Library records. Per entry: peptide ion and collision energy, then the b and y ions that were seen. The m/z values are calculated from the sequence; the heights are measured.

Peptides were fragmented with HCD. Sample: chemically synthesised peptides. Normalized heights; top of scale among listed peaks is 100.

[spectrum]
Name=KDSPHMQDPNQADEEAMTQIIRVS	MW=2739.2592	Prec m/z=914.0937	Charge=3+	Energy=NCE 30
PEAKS
816.494 | 100 = y7
1018.571 | 91 = y9
939.399 | 82 = b8
947.534 | 73 = y8
361.219 | 55 = y3
587.388 | 55 = y5
715.446 | 55 = y6
474.303 | 45 = y4
639.780 | 45 = b11++
696.313 | 36 = b6
732.812 | 36 = b13++
861.855 | 36 = b15++
1147.614 | 36 = y10
1276.657 | 36 = y11
675.299 | 27 = b12++
824.372 | 27 = b7
897.373 | 27 = b16++
1391.683 | 27 = y12
575.751 | 18 = b10++
797.334 | 18 = b14++
962.894 | 18 = b17++
1150.495 | 18 = b10
1462.721 | 18 = y13
331.161 | 9 = b3

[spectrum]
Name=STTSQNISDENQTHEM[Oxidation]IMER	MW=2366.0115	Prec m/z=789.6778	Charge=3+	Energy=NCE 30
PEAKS
818.341 | 100 = y13++
931.904 | 54 = y15++
874.883 | 41 = y14++
189.087 | 25 = b2
717.311 | 20 = y11++
774.825 | 20 = y12++
1039.449 | 19 = y17++
824.364 | 16 = y6
1062.471 | 13 = y8
961.423 | 10 = y7
175.119 | 8 = y1
695.321 | 7 = y5
435.202 | 6 = y3
595.768 | 6 = y9++
548.286 | 5 = y4
652.790 | 5 = y10++
772.335 | 5 = b14++
995.933 | 5 = y16++

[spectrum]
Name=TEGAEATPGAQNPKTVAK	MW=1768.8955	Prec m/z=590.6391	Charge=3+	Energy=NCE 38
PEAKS
555.817 | 100 = y11++
1110.627 | 64 = y11
231.098 | 63 = b2
643.414 | 52 = y6
288.119 | 48 = b3
218.150 | 27 = y2
1013.574 | 22 = y10
147.113 | 18 = y1
757.457 | 18 = y7
418.266 | 13 = y4
359.156 | 10 = b4
507.291 | 10 = y10++
606.341 | 10 = y12++
317.218 | 8 = y3
885.515 | 8 = y8
956.552 | 8 = y9
1211.674 | 6 = y12
478.780 | 5 = y9++
546.361 | 4 = y5
488.199 | 1 = b5
559.236 | 1 = b6

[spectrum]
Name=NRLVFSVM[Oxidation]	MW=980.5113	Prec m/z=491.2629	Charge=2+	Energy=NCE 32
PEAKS
166.053 | 100 = y1
717.404 | 35 = b6
816.473 | 25 = b7
265.122 | 15 = y2
483.304 | 14 = b4
630.372 | 12 = b5
271.151 | 5 = b2
384.235 | 4 = b3

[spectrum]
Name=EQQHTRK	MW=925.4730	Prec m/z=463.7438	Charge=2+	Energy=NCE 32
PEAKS
669.379 | 100 = y5
390.691 | 93 = b6++
541.320 | 87 = y4
147.113 | 64 = y1
404.262 | 58 = y3
258.108 | 23 = b2
303.214 | 22 = y2
780.375 | 21 = b6
624.274 | 8 = b5
335.193 | 7 = y5++
271.164 | 6 = y4++

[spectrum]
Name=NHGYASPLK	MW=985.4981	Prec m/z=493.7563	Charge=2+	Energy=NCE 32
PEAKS
735.404 | 100 = y7
252.109 | 93 = b2
147.113 | 76 = y1
436.735 | 57 = y8++
357.250 | 46 = y3
630.263 | 41 = b6
444.282 | 16 = y4
309.131 | 15 = b3
678.382 | 15 = y6
260.197 | 11 = y2
515.319 | 11 = y5
840.400 | 11 = b8
543.231 | 10 = b5
472.194 | 8 = b4
364.162 | 3 = b7++
315.635 | 1 = b6++